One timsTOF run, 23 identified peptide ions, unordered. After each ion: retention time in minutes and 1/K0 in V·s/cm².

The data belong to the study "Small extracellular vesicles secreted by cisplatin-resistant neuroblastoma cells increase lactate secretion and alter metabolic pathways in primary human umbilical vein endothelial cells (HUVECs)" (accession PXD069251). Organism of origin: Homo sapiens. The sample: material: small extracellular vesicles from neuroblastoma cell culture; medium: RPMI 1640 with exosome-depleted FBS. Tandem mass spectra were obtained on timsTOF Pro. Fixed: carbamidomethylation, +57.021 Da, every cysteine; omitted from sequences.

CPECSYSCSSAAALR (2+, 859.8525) RT 18.9 min; 1/K0 = 1.057
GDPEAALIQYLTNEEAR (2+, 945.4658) RT 51.4 min; 1/K0 = 1.201
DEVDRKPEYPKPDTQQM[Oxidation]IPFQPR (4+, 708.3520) RT 24.6 min; 1/K0 = 0.921
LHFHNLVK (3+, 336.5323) RT 14.1 min; 1/K0 = 0.696
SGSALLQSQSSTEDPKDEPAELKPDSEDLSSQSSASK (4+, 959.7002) RT 25.9 min; 1/K0 = 1.037
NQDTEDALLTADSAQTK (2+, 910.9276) RT 25.3 min; 1/K0 = 1.122
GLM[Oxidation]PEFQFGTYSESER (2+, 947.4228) RT 37.2 min; 1/K0 = 1.123
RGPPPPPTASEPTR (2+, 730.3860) RT 11.2 min; 1/K0 = 0.998
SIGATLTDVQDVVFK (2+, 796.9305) RT 46.5 min; 1/K0 = 1.068
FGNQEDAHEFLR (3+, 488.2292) RT 22.2 min; 1/K0 = 0.830
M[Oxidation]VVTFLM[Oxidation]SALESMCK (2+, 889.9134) RT 52.0 min; 1/K0 = 1.108
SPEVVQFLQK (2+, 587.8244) RT 32.8 min; 1/K0 = 0.875
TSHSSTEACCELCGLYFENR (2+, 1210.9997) RT 31.2 min; 1/K0 = 1.212
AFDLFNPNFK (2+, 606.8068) RT 43.4 min; 1/K0 = 0.911
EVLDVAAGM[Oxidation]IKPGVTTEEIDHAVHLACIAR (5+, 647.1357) RT 42.7 min; 1/K0 = 0.956
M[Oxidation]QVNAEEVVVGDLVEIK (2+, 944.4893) RT 46.7 min; 1/K0 = 1.149
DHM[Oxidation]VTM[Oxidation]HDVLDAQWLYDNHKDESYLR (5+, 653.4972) RT 33.0 min; 1/K0 = 0.893
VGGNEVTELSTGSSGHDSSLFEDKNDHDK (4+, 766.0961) RT 23.1 min; 1/K0 = 0.971
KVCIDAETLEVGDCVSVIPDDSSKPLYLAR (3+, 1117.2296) RT 42.4 min; 1/K0 = 1.132
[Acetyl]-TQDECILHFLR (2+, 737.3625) RT 41.5 min; 1/K0 = 1.049
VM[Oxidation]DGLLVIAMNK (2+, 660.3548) RT 39.6 min; 1/K0 = 0.949
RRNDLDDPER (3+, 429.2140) RT 9.1 min; 1/K0 = 0.768
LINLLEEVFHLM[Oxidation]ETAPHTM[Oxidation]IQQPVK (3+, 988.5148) RT 53.6 min; 1/K0 = 1.123